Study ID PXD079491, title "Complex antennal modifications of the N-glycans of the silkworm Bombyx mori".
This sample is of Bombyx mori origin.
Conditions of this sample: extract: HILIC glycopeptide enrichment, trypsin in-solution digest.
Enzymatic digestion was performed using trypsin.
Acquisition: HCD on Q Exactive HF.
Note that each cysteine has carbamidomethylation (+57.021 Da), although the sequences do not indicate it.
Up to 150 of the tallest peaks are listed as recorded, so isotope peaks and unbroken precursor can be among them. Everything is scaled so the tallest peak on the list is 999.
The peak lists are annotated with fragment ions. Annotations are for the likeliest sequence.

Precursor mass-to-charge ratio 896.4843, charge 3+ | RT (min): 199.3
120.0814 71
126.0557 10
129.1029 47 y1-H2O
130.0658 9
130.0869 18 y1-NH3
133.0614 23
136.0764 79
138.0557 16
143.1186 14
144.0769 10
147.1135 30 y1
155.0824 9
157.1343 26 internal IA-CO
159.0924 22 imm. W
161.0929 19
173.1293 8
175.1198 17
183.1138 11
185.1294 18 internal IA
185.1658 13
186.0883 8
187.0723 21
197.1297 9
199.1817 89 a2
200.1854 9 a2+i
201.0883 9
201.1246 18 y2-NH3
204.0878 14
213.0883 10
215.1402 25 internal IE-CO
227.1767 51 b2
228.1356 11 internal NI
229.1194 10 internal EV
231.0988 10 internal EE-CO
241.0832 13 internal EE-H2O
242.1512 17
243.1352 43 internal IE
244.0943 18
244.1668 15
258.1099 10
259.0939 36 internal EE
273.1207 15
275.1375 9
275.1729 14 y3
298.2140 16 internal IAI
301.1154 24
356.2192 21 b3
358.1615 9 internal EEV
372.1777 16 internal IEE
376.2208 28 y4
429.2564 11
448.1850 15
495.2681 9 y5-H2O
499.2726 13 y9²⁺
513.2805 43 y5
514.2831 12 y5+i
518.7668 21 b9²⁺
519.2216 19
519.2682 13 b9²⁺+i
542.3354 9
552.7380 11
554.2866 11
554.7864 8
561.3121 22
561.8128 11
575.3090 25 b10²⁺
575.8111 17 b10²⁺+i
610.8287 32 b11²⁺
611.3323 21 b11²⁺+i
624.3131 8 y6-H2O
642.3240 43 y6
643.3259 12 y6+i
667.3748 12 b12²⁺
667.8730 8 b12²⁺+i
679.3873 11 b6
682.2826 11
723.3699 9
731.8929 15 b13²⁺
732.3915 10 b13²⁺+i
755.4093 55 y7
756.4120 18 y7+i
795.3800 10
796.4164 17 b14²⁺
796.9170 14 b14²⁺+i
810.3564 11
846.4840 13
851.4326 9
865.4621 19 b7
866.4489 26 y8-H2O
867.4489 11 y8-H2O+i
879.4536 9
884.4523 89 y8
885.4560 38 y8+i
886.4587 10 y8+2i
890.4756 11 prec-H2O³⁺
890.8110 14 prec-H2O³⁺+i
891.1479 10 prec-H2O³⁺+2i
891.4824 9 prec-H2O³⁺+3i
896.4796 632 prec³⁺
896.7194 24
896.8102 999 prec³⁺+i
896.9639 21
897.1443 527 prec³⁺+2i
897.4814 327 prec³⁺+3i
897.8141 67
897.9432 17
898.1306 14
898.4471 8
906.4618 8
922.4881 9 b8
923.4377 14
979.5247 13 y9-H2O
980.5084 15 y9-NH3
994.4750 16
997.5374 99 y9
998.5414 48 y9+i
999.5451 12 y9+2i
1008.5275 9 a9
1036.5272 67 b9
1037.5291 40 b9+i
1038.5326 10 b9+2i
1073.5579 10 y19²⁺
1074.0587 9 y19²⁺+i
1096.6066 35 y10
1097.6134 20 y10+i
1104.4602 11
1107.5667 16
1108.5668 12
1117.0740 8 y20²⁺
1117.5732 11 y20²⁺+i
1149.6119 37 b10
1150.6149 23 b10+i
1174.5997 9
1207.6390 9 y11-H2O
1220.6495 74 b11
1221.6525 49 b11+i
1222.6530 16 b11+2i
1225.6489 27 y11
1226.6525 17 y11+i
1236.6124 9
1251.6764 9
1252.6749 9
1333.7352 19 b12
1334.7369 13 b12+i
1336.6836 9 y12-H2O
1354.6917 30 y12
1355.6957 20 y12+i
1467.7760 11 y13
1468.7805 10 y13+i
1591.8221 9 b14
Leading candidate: LIEVSHWGNIAIEEVIEIEHTGAK
Confidence in the match: 99%
Mods: none | Elemental formula: C121H191N31O38 | Cleavages seen: 21 of 23 | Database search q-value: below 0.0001